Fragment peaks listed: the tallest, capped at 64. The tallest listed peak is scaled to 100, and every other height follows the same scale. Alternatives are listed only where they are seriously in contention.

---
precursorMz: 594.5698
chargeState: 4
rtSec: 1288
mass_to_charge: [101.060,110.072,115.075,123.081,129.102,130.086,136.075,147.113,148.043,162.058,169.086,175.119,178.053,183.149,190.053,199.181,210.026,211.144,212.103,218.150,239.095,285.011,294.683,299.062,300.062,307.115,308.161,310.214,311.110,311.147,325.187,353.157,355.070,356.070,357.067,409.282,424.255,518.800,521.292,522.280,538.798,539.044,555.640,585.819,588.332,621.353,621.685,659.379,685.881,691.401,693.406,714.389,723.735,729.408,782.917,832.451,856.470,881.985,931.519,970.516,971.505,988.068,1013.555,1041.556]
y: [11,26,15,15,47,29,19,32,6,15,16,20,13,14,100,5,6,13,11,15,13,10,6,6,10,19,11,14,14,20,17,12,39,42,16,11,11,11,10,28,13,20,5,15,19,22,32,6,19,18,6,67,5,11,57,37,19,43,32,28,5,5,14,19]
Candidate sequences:
* [Acetyl]-M[Oxidation]NPIVVVHGGGAGPISKDRKER, almost certain
Modifications: acetylation on the N-terminus and oxidation on M1
Calculated mass: 2374.2539 Da
Error: -1.6 ppm
Share of listed intensity explained: 52%
Bonds covered: 11 of 21
Organism: Homo sapiens
Order not fixed by the main ion series: G10-D18, R19-E21
Peaks accounted for: 190.053 = b1, 714.389 = y14^2, 782.917 = y15^2, 881.985 = y17^2, 832.451 = y16^2, 621.685 = y18^3 isotope, 931.519 = y18^2, 522.280 = y15^3, 110.072 = Imm-H, 621.353 = y18^3, 175.119 = y1, 685.881 = y13^2, 588.332 = y17^3, 691.401 = y20^3, 325.187 = NPI internal, 162.058 = a1, 310.214 = PIV internal, 183.149 = PI-CO internal, 211.144 = PI internal, 729.408 = y21^3, 212.103 = NP internal, 409.282 = PIVV internal, 518.800 = y20^4, 424.255 = NPIV internal, 294.683 = y4^2, 988.068 = y19^2

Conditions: organism=Homo sapiens. Recorded for this sample: material: ejaculated spermatozoa. Enzyme: trypsin. Frag. method: HCD.